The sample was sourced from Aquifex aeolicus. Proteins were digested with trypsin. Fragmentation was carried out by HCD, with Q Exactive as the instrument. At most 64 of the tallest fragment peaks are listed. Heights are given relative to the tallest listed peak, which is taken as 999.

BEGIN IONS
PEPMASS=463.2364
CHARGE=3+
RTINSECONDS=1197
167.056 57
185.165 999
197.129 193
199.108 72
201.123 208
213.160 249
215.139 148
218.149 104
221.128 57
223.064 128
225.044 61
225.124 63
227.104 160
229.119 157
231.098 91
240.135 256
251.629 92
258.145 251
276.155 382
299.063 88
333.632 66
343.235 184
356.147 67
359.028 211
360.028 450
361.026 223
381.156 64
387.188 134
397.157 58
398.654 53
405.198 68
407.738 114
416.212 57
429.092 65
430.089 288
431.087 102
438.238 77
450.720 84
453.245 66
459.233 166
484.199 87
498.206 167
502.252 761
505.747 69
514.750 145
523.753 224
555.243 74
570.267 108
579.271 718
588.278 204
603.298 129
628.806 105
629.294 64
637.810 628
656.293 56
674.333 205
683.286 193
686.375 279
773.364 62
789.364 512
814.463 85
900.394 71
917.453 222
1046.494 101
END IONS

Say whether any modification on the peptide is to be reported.
No, there is none to report.

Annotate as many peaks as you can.
y2 276.16
y3 405.20
y4 502.25
y4++ 251.63
y5 603.30
y6 674.33
y7 789.36
y8 917.45
y8++ 459.23
y9 1046.49
y9++ 523.75
y10++ 588.28
y11++ 637.81
b2 213.16
y2-H2O 258.15
y3-H2O 387.19
y8-NH3++ 450.72
y9-H2O++ 514.75
y10-H2O++ 579.27
y11-H2O++ 628.81
y11-NH3++ 629.29
a2 185.17
internal TP 199.11
internal VE-CO 201.12
internal PE 227.10
internal VE 229.12
internal PEE 356.15
internal KDAT 416.21

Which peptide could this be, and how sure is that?
#1 IVEEKDATPEEK 0.99